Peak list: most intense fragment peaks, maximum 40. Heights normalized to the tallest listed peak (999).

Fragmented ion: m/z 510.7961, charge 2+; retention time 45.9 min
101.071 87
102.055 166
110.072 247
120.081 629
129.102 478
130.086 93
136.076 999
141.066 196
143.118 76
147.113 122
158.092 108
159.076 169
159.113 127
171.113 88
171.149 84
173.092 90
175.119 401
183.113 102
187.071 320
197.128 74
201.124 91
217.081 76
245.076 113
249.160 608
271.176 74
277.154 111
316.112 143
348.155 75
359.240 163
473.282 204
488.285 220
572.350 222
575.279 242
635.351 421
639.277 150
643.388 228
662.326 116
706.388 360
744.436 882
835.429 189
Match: YITAVANLR
Certainty: almost certain
Competing matches: none
Modified residues: none; Elemental formula: C46H77N13O13; Precursor mass error: +1.2 ppm; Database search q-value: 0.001; Order not fixed by the main ion series: Y1-I2, A6-L8
Peak assignments:
136.076,imm. Y
744.436,y_7
249.160,a_2
175.119,y_1
643.388,y_6
572.350,y_5
473.282,y_4
277.154,b_2
158.092,y_1-NH3
173.092,int(TA)
171.113,int(AV)
143.118,int(AV-CO)
271.176,y_2-NH3

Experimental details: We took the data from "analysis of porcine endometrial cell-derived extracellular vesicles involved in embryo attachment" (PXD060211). The sample derives from Sus scrofa domesticus. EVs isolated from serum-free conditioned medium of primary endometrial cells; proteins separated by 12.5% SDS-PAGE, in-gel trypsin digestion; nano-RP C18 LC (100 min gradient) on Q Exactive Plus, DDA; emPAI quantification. Sample conditions: strain: primary endometrial cells; material: extracellular vesicles from cell culture medium; medium: DMEM without fetal bovine serum. Digest: trypsin.